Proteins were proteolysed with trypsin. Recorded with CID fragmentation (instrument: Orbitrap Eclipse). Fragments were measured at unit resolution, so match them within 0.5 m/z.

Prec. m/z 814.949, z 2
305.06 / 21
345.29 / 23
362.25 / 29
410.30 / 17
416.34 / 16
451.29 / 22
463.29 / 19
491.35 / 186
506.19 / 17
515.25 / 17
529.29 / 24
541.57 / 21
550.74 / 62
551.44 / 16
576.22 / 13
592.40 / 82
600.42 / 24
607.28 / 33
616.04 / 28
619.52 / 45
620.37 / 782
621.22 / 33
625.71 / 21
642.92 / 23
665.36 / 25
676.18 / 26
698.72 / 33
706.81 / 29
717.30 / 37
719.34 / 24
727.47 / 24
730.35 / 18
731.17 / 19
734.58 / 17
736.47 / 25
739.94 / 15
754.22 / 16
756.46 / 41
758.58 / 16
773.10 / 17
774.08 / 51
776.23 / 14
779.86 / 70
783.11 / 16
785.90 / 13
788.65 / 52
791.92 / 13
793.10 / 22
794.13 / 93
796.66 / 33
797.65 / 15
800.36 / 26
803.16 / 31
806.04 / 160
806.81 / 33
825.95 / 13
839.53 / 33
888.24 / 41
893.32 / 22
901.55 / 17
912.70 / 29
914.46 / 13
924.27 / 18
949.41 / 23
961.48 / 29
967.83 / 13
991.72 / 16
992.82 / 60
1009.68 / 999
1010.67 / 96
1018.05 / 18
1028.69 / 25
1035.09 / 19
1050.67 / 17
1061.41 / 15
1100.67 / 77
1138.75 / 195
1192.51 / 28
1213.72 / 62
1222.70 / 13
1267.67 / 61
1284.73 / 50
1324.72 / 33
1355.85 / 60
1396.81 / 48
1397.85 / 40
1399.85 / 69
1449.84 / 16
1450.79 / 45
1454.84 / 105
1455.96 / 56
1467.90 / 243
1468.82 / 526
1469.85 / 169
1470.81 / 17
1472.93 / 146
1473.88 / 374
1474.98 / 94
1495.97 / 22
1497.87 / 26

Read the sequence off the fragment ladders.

At charge 2+, a precursor m/z of 814.949 gives a neutral mass of 1627.883 Da.

y ions: C-terminus first, starting mass water plus a proton (19.018):
y 345.29: +326.27 = a mass that would fit Y + Y
y 416.34: +71.05 = A
y 529.29: +112.95 = L/I
y 600.42: +71.13 = A
y 912.70: +312.28 = a mass that would fit R + R
y 1009.68: +96.98 = P
y 1138.75: +129.07 = E
Step from the final y ion to the whole peptide (MH+): 490.14 = tentatively W, or A + D, or E + G, or S + V, after taking off the terminal +304.21, order unknown

From the N-terminus, the b series, with one proton (1.007) as its origin:
b1 362.25: +361.24 = G with the terminal +304.21
b2 491.35: +129.10 = E
b3 620.37: +129.02 = E
b4 717.30: +96.93 = P
b6 901.55: +184.25 = tentatively A + L/I, or P + S, order unknown
b8 1100.67: +199.12 = tentatively A + Q, order unknown
b9 1213.72: +113.05 = L/I
b10 1284.73: +71.01 = A
b11 1355.85: +71.12 = A
b12 1454.84: +98.99 = V
Step from the last b ion to MH+ less water: 156.04 = R

From b 901.55, y 600.42 and the neutral mass: 127.93 = Q

These singly charged ions give only part of the sequence: [+304.2071]-GEEP[184.25]QALAAVR. L stands for leucine or isoleucine, which have the same mass.

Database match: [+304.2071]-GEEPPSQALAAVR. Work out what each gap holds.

- PS: calculated 184.085, observed 184.25
Peptide mass: 1627.885 Da (calculated).

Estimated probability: 99%
Fragment matches: 1009.68 -> y_10; 620.37 -> b_3; 1138.75 -> y_11; 491.35 -> b_2; 806.04 -> parent-H2O^2; 1454.84 -> b_12; 1010.67 -> y_10+i; 592.40 -> a_3; 1100.67 -> b_8; 1213.72 -> b_9; 1355.85 -> b_11; 1455.96 -> b_12+i; 1284.73 -> b_10; 717.30 -> b_4; 621.22 -> b_3+i; 912.70 -> y_9; 362.25 -> b_1; 600.42 -> y_6; 529.29 -> y_5; 345.29 -> y_3; 901.55 -> b_6; 416.34 -> y_4